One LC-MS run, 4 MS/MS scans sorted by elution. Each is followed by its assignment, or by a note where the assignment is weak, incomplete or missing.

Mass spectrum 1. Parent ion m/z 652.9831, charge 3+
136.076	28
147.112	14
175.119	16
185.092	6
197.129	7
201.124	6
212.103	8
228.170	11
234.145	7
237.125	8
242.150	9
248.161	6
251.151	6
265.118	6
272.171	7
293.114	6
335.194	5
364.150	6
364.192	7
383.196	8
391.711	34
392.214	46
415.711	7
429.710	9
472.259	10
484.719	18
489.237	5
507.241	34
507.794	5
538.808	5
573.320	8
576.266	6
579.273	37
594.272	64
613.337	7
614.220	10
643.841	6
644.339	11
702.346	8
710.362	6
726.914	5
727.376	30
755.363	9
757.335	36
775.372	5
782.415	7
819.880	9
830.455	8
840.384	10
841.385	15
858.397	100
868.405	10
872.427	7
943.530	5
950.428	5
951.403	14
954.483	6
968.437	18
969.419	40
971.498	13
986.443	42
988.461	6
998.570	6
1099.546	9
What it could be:
  VKQGAENMIQTYSN(deam)GSTK: 99%
Peak annotations: 147.112 is y1, 248.161 is y2, 335.194 is y3, 392.214 is y4, 507.241 is y5, 594.272 is y6, 757.335 is y7, 986.443 is y9, 228.170 is b2, 613.337 is b6, 727.376 is b7, 364.192 is b7^2, 429.710 is b8^2, 971.498 is b9, 1099.546 is b10, 489.237 is y5-H2O, 576.266 is y6-H2O, 840.384 is y8-H2O, 968.437 is y9-H2O, 969.419 is y9-NH3, 484.719 is y9-H2O^2, 841.385 is b8-NH3, 954.483 is b9-NH3, 237.125 is int TY-CO, 242.150 is int IQ, 265.118 is int TY, 136.076 is Imm-Y

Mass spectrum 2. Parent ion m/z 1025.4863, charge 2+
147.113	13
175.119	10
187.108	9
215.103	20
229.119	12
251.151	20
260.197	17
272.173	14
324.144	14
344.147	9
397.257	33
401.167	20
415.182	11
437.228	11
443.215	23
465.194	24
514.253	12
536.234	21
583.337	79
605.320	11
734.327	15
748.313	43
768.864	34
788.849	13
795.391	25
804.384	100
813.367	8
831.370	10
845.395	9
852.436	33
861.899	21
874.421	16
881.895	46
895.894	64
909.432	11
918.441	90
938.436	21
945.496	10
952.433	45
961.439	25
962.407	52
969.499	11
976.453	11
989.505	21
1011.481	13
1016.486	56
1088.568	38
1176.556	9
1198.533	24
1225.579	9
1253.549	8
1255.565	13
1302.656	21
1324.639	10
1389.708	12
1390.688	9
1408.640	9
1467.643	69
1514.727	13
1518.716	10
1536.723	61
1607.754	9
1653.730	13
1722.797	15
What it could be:
  VDIDAPDVDVHGPDWHLK and a sodium ion in place of a proton (+21.982 Da), position not fixed by the fragments: 90%
Peak annotations: 147.113 is y1, 260.197 is y2, 397.257 is y3, 583.337 is y4, 852.436 is y7, 989.505 is y8, 1088.568 is y9, 1302.656 is y11, 1536.723 is y13, 768.864 is y13^2, 1607.754 is y14, 804.384 is y14^2, 1722.797 is y15, 861.899 is y15^2, 918.441 is y16^2, 215.103 is b2, 443.215 is b4, 514.253 is b5, 748.313 is b7, 962.407 is b9, 1198.533 is b11, 1255.565 is b12, 1467.643 is b14, 734.327 is b14^2, 1653.730 is b15, 895.894 is b16^2, 952.433 is b17^2, 1518.716 is y13-H2O, 909.432 is y16-H2O^2, 187.108 is a2, 1016.486 is precursor-H2O^2, 229.119 is int DI, 251.151 is int HL, 324.144 is int WH, 344.147 is int DID, 415.182 is int DIDA, 437.228 is int WHL

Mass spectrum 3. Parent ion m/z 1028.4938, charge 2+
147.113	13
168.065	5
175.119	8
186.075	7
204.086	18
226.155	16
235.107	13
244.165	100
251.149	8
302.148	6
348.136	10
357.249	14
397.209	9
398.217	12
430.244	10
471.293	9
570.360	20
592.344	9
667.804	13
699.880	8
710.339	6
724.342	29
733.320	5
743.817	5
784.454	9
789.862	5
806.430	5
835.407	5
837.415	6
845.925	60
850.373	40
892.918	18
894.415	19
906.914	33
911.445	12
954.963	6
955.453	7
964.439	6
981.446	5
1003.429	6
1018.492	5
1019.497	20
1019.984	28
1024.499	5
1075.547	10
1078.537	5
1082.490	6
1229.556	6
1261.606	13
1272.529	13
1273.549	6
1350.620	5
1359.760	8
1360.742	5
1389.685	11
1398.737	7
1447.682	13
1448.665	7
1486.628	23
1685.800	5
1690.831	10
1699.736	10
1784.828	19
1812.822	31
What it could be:
  FSMPGFKGEGPDVDVNLPK plus a sodium ion in place of a proton (+21.982 Da), site not determined: 90%
Peak annotations: 147.113 is y1, 244.165 is y2, 357.249 is y3, 471.293 is y4, 570.360 is y5, 784.454 is y7, 1075.547 is y10, 1261.606 is y12, 1389.685 is y13, 1690.831 is y16, 845.925 is y16^2, 911.445 is y17^2, 954.963 is y18^2, 235.107 is b2, 981.446 is b9, 1272.529 is b12, 1486.628 is b14, 743.817 is b14^2, 1699.736 is b16, 850.373 is b16^2, 1812.822 is b17, 906.914 is b17^2, 226.155 is y2-H2O, 837.415 is y16-NH3^2, 348.136 is b3-H2O, 1784.828 is a17, 1019.497 is precursor-H2O^2, 1019.984 is precursor-NH3^2, 302.148 is int PGF, 430.244 is int PGFK

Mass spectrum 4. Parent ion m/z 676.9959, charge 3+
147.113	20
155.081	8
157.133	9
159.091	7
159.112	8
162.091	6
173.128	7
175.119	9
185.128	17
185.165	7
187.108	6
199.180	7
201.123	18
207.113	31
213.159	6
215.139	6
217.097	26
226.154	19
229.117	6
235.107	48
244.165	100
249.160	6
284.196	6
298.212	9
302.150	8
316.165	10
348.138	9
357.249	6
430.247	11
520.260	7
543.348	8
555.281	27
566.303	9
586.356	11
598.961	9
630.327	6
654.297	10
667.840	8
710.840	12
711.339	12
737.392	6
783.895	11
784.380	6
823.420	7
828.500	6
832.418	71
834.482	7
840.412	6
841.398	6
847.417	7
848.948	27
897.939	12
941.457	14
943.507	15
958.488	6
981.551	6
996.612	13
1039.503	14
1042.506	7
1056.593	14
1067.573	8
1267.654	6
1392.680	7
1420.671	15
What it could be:
  FSMPGFKGEGPDVDVSLPK, carrying a sodium ion in place of a proton (+21.982 Da) at an undetermined site: 40%
Peak annotations: 147.113 is y1, 244.165 is y2, 357.249 is y3, 543.348 is y5, 783.895 is y15^2, 832.418 is y16^2, 555.281 is y16^3, 897.939 is y17^2, 598.961 is y17^3, 941.457 is y18^2, 235.107 is b2, 226.154 is y2-H2O, 217.097 is b2-H2O, 348.138 is b3-H2O, 207.113 is a2, 155.081 is int PG, 159.112 is int VS-CO, 173.128 is int SL-CO, 187.108 is int VS, 201.123 is int SL, 302.150 is int PGF, 430.247 is int PGFK

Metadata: Species listed for the study: Homo sapiens and Mus musculus. Digest: trypsin. Instrument used: Q Exactive.